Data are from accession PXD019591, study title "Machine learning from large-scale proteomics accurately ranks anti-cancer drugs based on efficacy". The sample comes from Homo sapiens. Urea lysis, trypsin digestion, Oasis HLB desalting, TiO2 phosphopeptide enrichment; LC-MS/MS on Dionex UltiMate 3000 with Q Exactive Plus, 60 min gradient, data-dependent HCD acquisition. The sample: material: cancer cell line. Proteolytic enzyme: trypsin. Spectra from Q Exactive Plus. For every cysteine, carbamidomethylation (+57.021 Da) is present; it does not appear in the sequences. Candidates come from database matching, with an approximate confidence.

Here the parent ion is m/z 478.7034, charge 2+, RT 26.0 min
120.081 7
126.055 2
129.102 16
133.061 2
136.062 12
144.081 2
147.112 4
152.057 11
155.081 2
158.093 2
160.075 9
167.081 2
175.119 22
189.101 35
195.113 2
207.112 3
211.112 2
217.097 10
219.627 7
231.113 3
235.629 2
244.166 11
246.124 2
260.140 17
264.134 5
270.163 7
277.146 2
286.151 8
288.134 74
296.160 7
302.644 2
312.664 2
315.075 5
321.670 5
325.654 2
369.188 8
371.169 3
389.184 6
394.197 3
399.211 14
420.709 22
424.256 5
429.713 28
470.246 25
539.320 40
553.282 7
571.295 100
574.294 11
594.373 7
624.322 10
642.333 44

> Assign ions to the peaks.
175.119: y1 | 399.211: y3 | 470.246: y4 | 235.629: y4^2 | 571.295: y5 | 286.151: y5^2 | 642.333: y6 | 321.670: y6^2 | 315.075: b2 | 158.093: y1-NH3 | 553.282: y5-H2O | 277.146: y5-H2O^2 | 624.322: y6-H2O | 312.664: y6-H2O^2 | 217.097: b2-H3PO4 | 288.134: b3-H3PO4 | 389.184: b4-H3PO4 | 429.713: parent-H3PO4^2 | 120.081: imm F

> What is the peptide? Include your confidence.
S[+79.9663]FATASHR
Reliability: 0.99

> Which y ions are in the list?
y1, y3, y4, y5 and y6.

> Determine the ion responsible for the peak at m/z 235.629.
The peak at m/z 235.629 is assigned to y4^2, which represents the last 4 residues (ASHR), charge 2+.